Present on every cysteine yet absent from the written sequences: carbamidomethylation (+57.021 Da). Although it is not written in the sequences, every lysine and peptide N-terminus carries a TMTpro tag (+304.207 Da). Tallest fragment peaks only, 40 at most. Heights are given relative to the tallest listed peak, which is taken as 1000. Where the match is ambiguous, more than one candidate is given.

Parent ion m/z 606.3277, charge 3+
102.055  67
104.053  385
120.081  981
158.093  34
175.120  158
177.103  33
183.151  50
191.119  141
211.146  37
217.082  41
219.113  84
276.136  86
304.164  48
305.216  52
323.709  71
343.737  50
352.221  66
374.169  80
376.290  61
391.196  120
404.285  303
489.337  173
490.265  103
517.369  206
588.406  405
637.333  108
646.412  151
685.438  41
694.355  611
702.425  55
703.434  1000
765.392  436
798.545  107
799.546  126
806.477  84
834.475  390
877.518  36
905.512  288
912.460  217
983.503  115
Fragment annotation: y_1 +R = 175.12; y_2 +E = 304.16; y_3 +S = 391.20; y_4 +V = 490.27; y_5 +F = 637.33; y_6 +G = 694.36; y_7 +A = 765.39; y_8 +F = 912.46; y_9 +A = 983.50; b_1 +V = 404.29; b_2 +L = 517.37; b_3 +E = 646.41; b_4 +G = 703.43; b_5 +M = 834.48; b_6 +A = 905.51; y_1-NH3 = 158.09; y_3-NH3 = 374.17; a_1 = 376.29; a_5 = 806.48; a_6 = 877.52; AF-CO internal = 191.12; SE internal = 217.08; AF internal = 219.11; FAG internal = 276.14; immonium E = 102.06; immonium M = 104.05; immonium F = 120.08; intact tag = 305.22
Best match: VLEGMAFAGFVSER
Reliability: firm, 99%
Formula: C76[13C]7H130N18[15N]2O23S
Error: +5.4 ppm
Explained intensity: 84%
Cleavages seen: 13 of 13
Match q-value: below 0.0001
From protein: Myotubularin-related protein 5 (Sbf1, Q6ZPE2)
Protein's organism: Mus musculus
Precursor neutral mass: 1815.961 Da
Residues whose order the peaks leave open: none

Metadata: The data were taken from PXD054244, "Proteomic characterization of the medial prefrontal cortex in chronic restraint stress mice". The analysed material came from Mus musculus. Conditions of this sample: material: medial prefrontal cortex. The digesting enzyme was trypsin. Instrument of acquisition: Orbitrap Fusion Lumos.